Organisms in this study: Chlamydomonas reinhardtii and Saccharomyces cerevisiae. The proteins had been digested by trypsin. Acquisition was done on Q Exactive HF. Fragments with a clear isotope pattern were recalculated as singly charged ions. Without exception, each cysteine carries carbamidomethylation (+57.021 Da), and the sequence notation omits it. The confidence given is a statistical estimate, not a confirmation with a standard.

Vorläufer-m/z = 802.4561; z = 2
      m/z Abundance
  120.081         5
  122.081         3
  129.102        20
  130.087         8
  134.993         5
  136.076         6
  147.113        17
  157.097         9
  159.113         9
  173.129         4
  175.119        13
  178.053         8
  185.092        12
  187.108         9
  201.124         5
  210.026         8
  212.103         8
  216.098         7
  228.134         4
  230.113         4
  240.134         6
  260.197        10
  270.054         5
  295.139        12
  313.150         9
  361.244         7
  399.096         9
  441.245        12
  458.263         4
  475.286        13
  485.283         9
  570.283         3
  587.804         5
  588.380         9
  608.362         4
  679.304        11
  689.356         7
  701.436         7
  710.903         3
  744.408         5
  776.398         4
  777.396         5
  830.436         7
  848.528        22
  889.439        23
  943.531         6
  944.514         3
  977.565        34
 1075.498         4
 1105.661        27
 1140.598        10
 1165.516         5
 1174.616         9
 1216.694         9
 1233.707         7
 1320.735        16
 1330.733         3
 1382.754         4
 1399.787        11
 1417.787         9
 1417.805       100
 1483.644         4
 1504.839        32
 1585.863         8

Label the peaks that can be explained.
147.113 [y1] | 260.197 [y2] | 361.244 [y3] | 475.286 [y4] | 848.528 [y7] | 977.565 [y8] | 1105.661 [y9] | 1417.805 [y12] | 1504.839 [y13] | 187.108 [b2] | 129.102 [y1-H2O] | 130.087 [y1-NH3] | 458.263 [y4-NH3] | 1216.694 [y10-NH3] | 608.362 [y10-H2O²⁺] | 1399.787 [y12-H2O] | 744.408 [y13-NH3²⁺] | 159.113 [a2] | 157.097 [internal SP-CO] | 185.092 [internal SP] | 216.098 [internal SQ] | 228.134 [internal LN] | 295.139 [internal PSQ-H2O] | 313.150 [internal PSQ] | 441.245 [internal PSQK] | 120.081 [immonium F]

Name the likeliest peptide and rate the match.
* VSPSQKEFLLNTLK (0.99)